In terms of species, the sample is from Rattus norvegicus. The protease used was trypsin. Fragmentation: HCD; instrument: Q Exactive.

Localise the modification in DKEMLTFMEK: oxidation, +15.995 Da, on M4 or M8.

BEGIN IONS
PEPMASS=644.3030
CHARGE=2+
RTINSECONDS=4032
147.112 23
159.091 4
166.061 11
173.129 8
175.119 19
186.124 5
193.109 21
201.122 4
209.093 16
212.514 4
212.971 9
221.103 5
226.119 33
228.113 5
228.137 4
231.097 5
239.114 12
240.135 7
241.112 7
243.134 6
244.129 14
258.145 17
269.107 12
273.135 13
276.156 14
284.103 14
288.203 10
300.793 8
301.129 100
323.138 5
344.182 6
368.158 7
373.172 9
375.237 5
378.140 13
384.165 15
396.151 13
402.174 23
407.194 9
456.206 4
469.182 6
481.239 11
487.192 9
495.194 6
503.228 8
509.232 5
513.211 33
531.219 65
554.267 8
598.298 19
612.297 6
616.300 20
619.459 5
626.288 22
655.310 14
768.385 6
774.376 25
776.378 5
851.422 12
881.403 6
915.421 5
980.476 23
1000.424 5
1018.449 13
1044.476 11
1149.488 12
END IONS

Looking at y3 at 407.194, y4 at 554.267 and y5 at 655.310, the match is with M4, not with M8. The peptide is DKEM(ox)LTFMEK, with the modification on M4.

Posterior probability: 99%
Assigned peaks: y1 147.112; y2 276.156; y3 407.194; y4 554.267; y5 655.310; y6 768.385; y7 915.421; y8 1044.476; b2 244.129; b3 373.172; b7 881.403; y2-H2O 258.145; y8-CH4SO 980.476; b2-H2O 226.119; b4-CH4SO 456.206; precursor-CH4SO²⁺ 612.297